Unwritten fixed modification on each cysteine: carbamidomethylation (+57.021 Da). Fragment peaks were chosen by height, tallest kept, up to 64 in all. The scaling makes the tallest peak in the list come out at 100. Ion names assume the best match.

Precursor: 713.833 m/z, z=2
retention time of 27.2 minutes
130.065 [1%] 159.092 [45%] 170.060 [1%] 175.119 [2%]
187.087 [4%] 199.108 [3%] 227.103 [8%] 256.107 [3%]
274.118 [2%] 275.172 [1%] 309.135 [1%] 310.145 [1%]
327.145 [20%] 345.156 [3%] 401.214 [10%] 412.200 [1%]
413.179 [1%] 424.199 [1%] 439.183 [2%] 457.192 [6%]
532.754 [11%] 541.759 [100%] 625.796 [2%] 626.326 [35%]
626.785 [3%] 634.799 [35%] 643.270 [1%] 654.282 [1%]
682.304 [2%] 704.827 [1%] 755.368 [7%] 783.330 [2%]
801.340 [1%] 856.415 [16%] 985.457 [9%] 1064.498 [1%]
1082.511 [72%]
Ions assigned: 175.119 = y1 +R, 401.214 = y3 +PE, 626.326 = y5 +PQ, 755.368 = y6 +E, 856.415 = y7 +T, 985.457 = y8 +E, 1082.511 = y9 +P, 541.759 = y9²⁺, 634.799 = y10²⁺ +W, 345.156 = b3 +ASW, 801.340 = b7, 1064.498 = y9-H2O, 532.754 = y9-H2O²⁺, 625.796 = y10-H2O²⁺, 327.145 = b3-H2O, 424.199 = b4-H2O, 654.282 = b6-H2O, 783.330 = b7-H2O, 704.827 = precursor-H2O²⁺, 199.108 = int. PE-CO, 227.103 = int. PE, 256.107 = int. SW-H2O, 274.118 = int. SW, 413.179 = int. WPE, 457.192 = int. PETE, 682.304 = int. PETEPQ, 159.092 = immonium W
Proposed sequence: ASWPETEPQPER
Chance of being right: 99%
Modifications: none; Formula: C62H91N17O22; Order not fixed by the main ion series: A1-S2, P8-Q9, P10-E11

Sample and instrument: Conditions of this sample: run type: standard. Fragmentation was carried out by HCD. Material: synthetic peptides.